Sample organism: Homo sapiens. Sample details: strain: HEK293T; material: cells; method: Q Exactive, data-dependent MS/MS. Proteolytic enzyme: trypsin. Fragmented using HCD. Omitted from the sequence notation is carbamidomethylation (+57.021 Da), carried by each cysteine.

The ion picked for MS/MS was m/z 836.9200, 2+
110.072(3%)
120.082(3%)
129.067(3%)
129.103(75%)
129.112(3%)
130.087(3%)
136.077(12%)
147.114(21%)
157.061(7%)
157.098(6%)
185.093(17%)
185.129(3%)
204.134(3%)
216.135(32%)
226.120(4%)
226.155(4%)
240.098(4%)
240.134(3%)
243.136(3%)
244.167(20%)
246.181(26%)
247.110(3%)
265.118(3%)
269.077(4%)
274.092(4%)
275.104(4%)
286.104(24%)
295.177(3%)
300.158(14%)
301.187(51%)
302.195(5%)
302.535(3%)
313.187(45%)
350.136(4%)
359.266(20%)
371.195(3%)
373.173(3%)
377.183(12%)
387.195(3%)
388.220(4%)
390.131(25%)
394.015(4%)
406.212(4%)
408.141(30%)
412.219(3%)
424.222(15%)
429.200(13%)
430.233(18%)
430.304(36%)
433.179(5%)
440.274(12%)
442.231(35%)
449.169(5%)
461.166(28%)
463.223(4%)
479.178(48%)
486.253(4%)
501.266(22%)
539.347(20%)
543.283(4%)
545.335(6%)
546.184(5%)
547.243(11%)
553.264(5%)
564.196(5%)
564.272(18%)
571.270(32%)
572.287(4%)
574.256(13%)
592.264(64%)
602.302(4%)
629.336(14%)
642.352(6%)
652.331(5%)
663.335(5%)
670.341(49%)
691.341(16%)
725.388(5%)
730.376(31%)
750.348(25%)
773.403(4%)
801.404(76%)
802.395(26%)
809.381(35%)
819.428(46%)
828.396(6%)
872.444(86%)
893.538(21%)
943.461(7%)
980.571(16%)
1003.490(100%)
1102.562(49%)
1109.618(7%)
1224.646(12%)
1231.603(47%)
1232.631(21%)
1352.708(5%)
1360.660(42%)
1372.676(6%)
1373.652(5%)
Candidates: {"PSKEEVMAATQAEGPK": "firm, 99%"}
Modifications: none; Error: +7.0 ppm; Share of listed intensity explained: 54%; Bonds covered: 14 of 15; Precursor neutral mass: 1671.825 Da; Order not shown by the fragments: P1-S2
Fragment assignments: y(1)-H2O+ at 129.103, y(1)-NH3+ at 130.087, y(1)+ at 147.114, a(2)+ at 157.098, b(2)+ at 185.093, internal-SK at 216.135, y(2)-H2O+ at 226.155, y(2)+ at 244.167, b(3)-H2O+ at 295.177, y(3)+ at 301.187, b(3)+ at 313.187, y(4)-H2O+ at 412.219, b(4)-H2O+ at 424.222, y(4)+ at 430.233, b(4)+ at 442.231, b(9)-H2O++ at 463.223, y(5)+ at 501.266, a(5)+ at 543.283, b(5)-H2O+ at 553.264, b(5)+ at 571.270, y(6)+ at 629.336, a(6)+ at 642.352, b(6)-H2O+ at 652.331, b(6)+ at 670.341, y(7)+ at 730.376, y(8)+ at 801.404, precursor-NH3++ at 828.396, y(9)+ at 872.444, b(9)+ at 943.461, y(10)+ at 1003.490, y(11)+ at 1102.562, y(12)+ at 1231.603, y(13)+ at 1360.660